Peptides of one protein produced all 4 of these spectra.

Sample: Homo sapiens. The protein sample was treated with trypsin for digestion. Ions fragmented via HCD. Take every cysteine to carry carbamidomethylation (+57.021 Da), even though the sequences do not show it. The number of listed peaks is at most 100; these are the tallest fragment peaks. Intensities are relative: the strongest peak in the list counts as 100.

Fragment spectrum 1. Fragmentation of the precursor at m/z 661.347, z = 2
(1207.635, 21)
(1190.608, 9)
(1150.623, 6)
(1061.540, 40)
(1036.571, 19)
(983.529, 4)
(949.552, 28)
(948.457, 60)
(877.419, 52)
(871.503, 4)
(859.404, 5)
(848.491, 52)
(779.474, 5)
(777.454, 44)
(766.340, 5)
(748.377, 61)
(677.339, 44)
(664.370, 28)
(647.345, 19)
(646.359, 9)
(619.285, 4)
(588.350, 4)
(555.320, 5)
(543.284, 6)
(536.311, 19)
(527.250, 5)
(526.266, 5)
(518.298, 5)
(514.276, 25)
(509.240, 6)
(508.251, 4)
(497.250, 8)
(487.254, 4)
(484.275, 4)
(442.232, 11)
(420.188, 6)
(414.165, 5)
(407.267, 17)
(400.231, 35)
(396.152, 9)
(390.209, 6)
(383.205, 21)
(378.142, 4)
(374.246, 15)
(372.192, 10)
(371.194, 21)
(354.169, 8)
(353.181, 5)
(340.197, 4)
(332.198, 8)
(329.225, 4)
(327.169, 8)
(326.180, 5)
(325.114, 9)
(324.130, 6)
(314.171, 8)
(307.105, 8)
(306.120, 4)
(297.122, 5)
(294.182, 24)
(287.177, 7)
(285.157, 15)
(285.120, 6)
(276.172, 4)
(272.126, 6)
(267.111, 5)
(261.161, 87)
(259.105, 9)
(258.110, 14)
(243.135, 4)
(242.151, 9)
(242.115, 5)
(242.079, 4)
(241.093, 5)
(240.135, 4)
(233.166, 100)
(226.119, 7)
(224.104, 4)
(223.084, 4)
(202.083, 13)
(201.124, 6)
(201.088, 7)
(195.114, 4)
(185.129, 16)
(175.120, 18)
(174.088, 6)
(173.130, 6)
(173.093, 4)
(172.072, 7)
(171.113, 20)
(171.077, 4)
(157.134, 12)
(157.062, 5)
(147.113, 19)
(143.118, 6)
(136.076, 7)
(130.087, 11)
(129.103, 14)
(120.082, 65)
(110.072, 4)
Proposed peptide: LFLAEAYNPQR (0.90)
What each peak is: 233.166 a2, 261.161 b2, 120.082 imm. F, 748.377 y6, 948.457 y8, 877.419 y7, 677.339 y5, 1061.540 y9, 400.231 y3, 514.276 y4, 383.205 y3-NH3, 175.120 y1, 185.129 internal LA, 374.246 b3, 157.134 internal LA-CO, 1190.608 y10-H2O, 314.171 internal LAE, 332.198 internal FLA, 497.250 y4-NH3, 201.088 internal AE, 136.076 imm. Y, 226.119 internal PQ, 272.126 internal AEA, 859.404 y7-H2O, 173.093 internal AE-CO

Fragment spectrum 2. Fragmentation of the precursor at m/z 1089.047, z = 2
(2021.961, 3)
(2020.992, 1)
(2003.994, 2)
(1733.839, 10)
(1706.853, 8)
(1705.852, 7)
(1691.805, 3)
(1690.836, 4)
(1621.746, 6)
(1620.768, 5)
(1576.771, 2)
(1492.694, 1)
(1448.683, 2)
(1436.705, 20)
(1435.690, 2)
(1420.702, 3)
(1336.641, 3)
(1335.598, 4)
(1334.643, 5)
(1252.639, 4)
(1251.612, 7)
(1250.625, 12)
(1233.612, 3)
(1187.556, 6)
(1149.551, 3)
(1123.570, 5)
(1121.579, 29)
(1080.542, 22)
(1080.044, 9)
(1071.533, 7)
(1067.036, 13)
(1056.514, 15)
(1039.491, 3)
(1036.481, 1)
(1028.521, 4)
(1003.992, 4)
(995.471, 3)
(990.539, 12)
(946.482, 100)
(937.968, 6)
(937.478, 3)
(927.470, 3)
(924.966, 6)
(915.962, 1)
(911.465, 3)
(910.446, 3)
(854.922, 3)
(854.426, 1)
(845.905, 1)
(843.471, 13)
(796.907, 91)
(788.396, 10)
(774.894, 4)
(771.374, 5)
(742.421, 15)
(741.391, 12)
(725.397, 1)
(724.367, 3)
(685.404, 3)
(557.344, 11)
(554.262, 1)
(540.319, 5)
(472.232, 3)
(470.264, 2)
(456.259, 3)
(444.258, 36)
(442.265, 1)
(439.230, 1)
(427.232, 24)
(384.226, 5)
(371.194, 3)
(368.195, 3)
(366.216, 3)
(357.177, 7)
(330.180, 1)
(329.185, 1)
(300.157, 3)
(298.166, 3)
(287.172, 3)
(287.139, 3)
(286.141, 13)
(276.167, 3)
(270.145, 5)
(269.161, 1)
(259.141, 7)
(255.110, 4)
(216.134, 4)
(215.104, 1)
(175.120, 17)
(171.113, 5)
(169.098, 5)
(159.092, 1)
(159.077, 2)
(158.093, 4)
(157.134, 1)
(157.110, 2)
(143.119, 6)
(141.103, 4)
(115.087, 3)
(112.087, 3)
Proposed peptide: AVDALDRWEMFTGQLPATR (0.99)
What each peak is: 946.482 y16(2+), 796.907 y13(2+), 444.258 y4, 1121.579 y10, 427.232 y4-NH3, 1080.542 parent-NH3(2+), 1436.705 y12, 175.120 y1, 742.421 y7, 1056.514 b9, 286.141 b3, 843.471 y8, 990.539 y9, 1250.625 y11, 741.391 b7, 557.344 y5, 1733.839 b15, 788.396 y13-NH3(2+), 1080.044 parent-H2O(2+), 1706.853 a15 13C, 357.177 b4, 1705.852 a15, 259.141 y2-NH3, 1187.556 b10, 143.119 a2, 937.968 y16-NH3(2+), 171.113 b2, 1620.768 b14, 169.098 internal PA, 270.145 internal PAT, 540.319 y5-NH3, 1003.992 y17(2+), 141.103 internal PA-CO, 1028.521 a9, 158.093 y1-NH3, 456.259 internal ALDR, 724.367 b7-NH3, 910.446 b8-NH3, 927.470 b8, 685.404 y6, 995.471 y17-NH3(2+), 300.157 internal DAL, 276.167 y2, 472.232 internal RWE, 112.087 imm. R-NH3, 1039.491 b9-NH3, 937.478 y16-H2O(2+), 1233.612 y11-NH3, 1435.690 b12, 159.077 internal TG, 470.264 b5, 157.110 y1-H2O, 159.092 imm. W, 442.265 a5, 845.905 y14-NH3(2+), 725.397 y7-NH3, 329.185 a4, 854.426 y14(2+), 215.104 internal VD, 1492.694 b13, 330.180 y3-NH3

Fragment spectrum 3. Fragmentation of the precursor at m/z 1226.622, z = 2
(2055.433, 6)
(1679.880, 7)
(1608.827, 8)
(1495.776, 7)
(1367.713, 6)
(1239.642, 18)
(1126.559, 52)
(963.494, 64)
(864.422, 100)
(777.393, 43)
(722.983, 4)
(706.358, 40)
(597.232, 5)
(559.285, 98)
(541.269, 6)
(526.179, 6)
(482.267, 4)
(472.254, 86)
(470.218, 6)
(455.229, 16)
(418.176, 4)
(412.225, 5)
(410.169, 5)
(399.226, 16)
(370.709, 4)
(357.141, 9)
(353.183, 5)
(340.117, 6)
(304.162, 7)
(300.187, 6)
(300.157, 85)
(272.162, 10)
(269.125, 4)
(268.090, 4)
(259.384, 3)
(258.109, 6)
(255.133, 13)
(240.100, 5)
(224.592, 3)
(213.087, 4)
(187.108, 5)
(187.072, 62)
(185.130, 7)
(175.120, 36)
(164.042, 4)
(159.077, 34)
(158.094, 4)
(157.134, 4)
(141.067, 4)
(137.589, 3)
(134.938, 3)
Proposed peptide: DALVSTDAALQQLYVSAFSPAER (0.99)
What each peak is: 864.422 y8, 559.285 y5, 472.254 y4, 300.157 b3, 963.494 y9, 187.072 b2, 1126.559 y10, 777.393 y7, 706.358 y6, 175.120 y1, 159.077 a2, 1239.642 y11, 455.229 y4-NH3, 399.226 b4, 272.162 a3, 304.162 y2, 1679.880 y15, 185.130 internal AL, 1367.713 y12, 258.109 internal DAA, 187.108 internal VS, 157.134 internal AL-CO, 158.094 y1-NH3

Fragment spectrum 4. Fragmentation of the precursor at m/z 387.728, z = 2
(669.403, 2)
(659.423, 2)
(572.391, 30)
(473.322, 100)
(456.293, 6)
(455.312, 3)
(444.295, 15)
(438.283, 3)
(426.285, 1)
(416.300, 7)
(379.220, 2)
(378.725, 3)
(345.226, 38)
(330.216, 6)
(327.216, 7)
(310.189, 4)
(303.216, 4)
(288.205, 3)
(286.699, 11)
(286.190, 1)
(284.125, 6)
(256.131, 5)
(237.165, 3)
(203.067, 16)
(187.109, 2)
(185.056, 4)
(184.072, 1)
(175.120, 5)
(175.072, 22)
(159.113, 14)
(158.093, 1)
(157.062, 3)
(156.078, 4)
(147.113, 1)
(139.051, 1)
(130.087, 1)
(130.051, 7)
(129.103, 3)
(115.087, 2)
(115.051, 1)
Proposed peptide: DSVGLRK (0.99)
What each peak is: 473.322 y4, 572.391 y5, 175.072 a2, 203.067 b2, 159.113 internal SV-CO, 286.699 y5(2+), 416.300 y3, 327.216 internal GLR, 456.293 y4-NH3, 330.216 y6(2+), 284.125 b3-H2O, 185.056 b2-H2O, 303.216 y2, 129.103 y1-H2O, 237.165 y4(2+), 378.725 parent-H2O(2+), 455.312 y4-H2O, 187.109 internal SV, 659.423 y6, 426.285 internal VGLR, 286.190 y2-NH3, 130.087 y1-NH3, 147.113 y1

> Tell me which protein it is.
Archaemetzincin-1 (AMZ1, Q400G9).

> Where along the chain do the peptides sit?
DALVSTDAALQQLYVSAFSPAER (19-41), LFLAEAYNPQR (42-52), AVDALDRWEMFTGQLPATR (433-451), DSVGLRK (459-465).

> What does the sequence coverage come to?
Coverage = 60/498 residues = 12%.